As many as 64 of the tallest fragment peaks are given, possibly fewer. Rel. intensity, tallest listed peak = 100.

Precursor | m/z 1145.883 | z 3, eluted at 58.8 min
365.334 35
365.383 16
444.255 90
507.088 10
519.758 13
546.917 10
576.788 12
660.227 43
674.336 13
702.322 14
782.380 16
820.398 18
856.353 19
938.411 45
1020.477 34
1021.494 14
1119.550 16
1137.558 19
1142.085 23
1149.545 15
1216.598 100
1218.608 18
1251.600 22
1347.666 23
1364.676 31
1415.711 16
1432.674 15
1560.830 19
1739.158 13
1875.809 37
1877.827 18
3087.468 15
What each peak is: y4 = 444.255 | y7 +NFD = 820.398 | y9 +AE = 1020.477 | y10 +V = 1119.550 | y11 +P = 1216.598 | y13 +TD = 1432.674 | y17 = 1875.809 | y17 2+ = 938.411 | b8 = 782.380 | b10 2+ +QQ = 519.758 | b11 +V = 1137.558 | b12 +N = 1251.600 | b13 +L = 1364.676 | b15 +PV = 1560.830 | b10-NH3 = 1021.494 | b13-NH3 = 1347.666 | b13-NH3 2+ = 674.336 | PEGC(cam)TD internal = 660.227
Suggested sequence: GTFYGKGAQQVNLPVPEGC(cam)TDPVAENFDPTAR
Estimated confidence: 90%
Modified residues: carbamidomethylation on C19
Share of listed intensity explained: 71%
Bonds covered: 12 of 31
Protein's organism: Arabidopsis thaliana
Measured neutral mass: 3434.627 Da
Order not fixed by the main ion series: G1-A8, P14-V15, P16-C19, T20-D21, A24-E25, N26-D28, P29-R32

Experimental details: The sample was sourced from Arabidopsis thaliana. Conditions of this sample: strain: Col-0; material: seedlings; time: 2 weeks old. Cleaved with trypsin. Instrument: Q Exactive (fragmentation by HCD).